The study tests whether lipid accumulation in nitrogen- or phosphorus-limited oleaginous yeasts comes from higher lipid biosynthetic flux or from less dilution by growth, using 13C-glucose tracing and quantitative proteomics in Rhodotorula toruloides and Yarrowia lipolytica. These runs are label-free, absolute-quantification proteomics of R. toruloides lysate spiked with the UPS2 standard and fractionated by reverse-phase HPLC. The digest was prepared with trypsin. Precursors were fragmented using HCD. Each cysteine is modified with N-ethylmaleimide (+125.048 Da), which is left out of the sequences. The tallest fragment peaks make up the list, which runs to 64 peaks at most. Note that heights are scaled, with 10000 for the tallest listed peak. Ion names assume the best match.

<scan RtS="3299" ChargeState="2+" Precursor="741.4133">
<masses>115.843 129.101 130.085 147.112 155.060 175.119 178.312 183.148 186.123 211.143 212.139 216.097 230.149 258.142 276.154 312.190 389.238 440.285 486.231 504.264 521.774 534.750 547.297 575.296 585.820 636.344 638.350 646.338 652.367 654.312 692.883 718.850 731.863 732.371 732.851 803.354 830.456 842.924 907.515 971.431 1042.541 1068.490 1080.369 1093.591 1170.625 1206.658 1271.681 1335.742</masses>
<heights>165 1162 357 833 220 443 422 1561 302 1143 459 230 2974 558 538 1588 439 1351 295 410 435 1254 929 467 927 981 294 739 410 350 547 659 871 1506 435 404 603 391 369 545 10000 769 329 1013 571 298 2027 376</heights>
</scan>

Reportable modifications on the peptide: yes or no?
No, none to report.

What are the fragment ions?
{"147.112": "y1+", "276.154": "y2+", "389.238": "y3+", "504.264": "y4+", "575.296": "y5+", "646.338": "y6+", "830.456": "y8+", "1042.541": "y10+", "521.774": "y10++", "1170.625": "y11+", "585.820": "y11++", "1271.681": "y12+", "636.344": "y12++", "692.883": "y13++", "211.143": "b2+", "312.190": "b3+", "440.285": "b4+", "652.367": "b6+", "907.515": "b9+", "1093.591": "b11+", "547.297": "b11++", "1206.658": "b12+", "129.101": "y1-H2O+", "130.085": "y1-NH3+", "258.142": "y2-H2O+", "183.148": "a2+", "212.139": "int(TK-H2O)", "230.149": "int(TK)"}

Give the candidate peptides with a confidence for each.
PITKPDAIAADIEK (prob. 99%)

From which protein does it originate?
Trehalase (FGENESH: predicted gene_1.189, A0A0K3C663, Rhodotorula toruloides), residues 771 to 784 (shared; other genes: 3).

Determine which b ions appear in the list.
b2, b3, b4, b6, b9, b11 and b12.

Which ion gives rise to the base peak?
The ion y10+ accounts for m/z 1042.541: the last 10 residues (PDAIAADIEK), charge 1+.